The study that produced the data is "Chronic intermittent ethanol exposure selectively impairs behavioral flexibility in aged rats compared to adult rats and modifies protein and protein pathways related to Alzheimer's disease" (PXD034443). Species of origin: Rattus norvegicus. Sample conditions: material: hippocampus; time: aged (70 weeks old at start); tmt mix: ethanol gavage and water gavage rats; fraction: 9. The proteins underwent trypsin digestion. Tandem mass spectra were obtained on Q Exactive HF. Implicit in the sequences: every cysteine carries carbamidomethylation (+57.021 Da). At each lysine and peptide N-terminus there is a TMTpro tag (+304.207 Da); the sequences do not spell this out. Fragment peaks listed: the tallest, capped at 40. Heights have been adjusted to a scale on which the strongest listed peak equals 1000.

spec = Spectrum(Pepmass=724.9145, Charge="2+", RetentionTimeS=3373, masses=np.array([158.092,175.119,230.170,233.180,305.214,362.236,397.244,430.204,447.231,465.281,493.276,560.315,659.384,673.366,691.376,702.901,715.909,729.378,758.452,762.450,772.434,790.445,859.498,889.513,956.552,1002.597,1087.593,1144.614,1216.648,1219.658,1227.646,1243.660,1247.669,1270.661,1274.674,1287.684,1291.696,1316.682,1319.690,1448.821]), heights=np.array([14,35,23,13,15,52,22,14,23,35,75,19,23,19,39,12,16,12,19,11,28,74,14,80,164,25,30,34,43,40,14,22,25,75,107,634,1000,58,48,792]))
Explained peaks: 175.12 is y1, 447.23 is y4, 560.32 is y5, 659.38 is y6, 758.45 is y7, 859.50 is y8, 956.55 is y9, 1087.59 is y10, 362.24 is b1, 493.28 is b2, 691.38 is b4, 790.45 is b5, 889.51 is b6, 1002.60 is b7, 158.09 is y1-NH3, 430.20 is y4-NH3, 673.37 is b4-H2O, 772.43 is b5-H2O, 465.28 is a2, 762.45 is a5, 715.91 is parent-H2O^2, 1448.82 is parent, 397.24 is int(PTVV), 305.21 is tag ion
Putative peptide: GMPTVVISQGR
Chance of being right: 0.99
PTMs: only the fixed ones; Formula: C56[13C]7H110N16[15N]2O18S; Mass error: +0.2 ppm; Matched intensity: 43%; Bond coverage: 8 of 10; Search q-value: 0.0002; Species: Rattus norvegicus; Observed mass: 1447.814 Da; Residues whose order the peaks leave open: S8-G10